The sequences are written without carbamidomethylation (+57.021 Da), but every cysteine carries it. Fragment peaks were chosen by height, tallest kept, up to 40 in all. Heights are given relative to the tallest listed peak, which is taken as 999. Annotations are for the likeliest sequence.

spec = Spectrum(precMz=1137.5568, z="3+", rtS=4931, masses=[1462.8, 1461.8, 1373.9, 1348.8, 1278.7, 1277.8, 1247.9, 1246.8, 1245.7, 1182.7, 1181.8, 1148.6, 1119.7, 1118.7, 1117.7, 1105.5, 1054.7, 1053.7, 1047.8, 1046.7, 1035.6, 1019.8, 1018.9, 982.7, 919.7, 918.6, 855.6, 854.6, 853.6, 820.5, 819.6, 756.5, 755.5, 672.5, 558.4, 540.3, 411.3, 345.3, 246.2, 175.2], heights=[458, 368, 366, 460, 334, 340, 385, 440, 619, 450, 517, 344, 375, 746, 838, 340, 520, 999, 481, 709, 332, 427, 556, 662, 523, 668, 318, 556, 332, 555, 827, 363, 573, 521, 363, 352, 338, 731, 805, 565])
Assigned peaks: 175.2 y1, 246.2 y2, 345.3 y3, 558.4 y5, 672.5 y6, 819.6 y7, 918.6 y8, 1046.7 y9, 1117.7 y10, 1245.7 y11, 1373.9 y12, 1462.8 b13, 411.3 b4-NH3, 540.3 b5-NH3 or y5-H2O, 853.6 y15++ or b15++, 820.5 y7 isotope, 1047.8 y9 isotope, 1118.7 y10 isotope, 1246.8 y11 isotope
Proposed peptide: QLSVEMNPHLEALN[Deamidated]QFNAQQAQVM[Oxidation]NNVVAR, speculative; or QLSVEMNPHLEALNQFN[Deamidated]AQQAQVM[Oxidation]NNVVAR, speculative; or QLSVEMNPHLEALNQ[Deamidated]FNAQQAQVM[Oxidation]NNVVAR, speculative; or QLSVEMN[Deamidated]PHLEALNQFNAQQAQVM[Oxidation]NNVVAR, speculative
Measured neutral mass: 3409.649 Da

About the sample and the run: Source organism: Toxoplasma gondii. Peptides were produced with trypsin as the protease. Note that the instrument was Orbitrap Eclipse. Fragment masses are of low resolution, good to about 0.5 m/z.